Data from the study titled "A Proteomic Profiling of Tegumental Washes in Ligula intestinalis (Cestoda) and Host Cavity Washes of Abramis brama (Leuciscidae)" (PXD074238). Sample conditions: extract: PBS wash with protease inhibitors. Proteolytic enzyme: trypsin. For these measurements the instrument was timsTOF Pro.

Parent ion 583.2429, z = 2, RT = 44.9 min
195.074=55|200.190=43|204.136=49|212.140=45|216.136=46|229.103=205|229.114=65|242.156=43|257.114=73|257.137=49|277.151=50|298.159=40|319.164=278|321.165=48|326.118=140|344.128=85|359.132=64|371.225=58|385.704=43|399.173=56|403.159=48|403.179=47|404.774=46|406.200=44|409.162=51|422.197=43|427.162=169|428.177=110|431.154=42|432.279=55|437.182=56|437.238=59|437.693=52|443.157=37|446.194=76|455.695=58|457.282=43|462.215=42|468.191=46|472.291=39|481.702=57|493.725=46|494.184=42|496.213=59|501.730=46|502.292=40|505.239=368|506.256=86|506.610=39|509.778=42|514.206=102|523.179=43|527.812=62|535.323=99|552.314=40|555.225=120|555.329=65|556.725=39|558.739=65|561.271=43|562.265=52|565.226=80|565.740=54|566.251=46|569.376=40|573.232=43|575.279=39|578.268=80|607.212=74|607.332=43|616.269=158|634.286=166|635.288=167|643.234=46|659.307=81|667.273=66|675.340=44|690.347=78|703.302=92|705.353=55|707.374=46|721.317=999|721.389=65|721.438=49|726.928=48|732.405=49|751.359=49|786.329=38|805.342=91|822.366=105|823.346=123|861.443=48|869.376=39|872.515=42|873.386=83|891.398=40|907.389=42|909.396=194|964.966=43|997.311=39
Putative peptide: C(+39.99)LSTSEWDGK (0.75)
Measured neutral mass: 1164.471 Da
Assigned peaks:
204.136 → y2
319.164 → y3
505.239 → y4
634.286 → y5
721.317 → y6
822.366 → y7
909.396 → y8
344.128 → b3
616.269 → y5-H2O
703.302 → y6-H2O
805.342 → y7-NH3
403.179 → y7-NH3^2+
891.398 → y8-H2O
446.194 → y8-H2O^2+
326.118 → b3-H2O
427.162 → b4-H2O
514.206 → b5-H2O
643.234 → b6-H2O
229.103 → a2
403.159 → internal SEW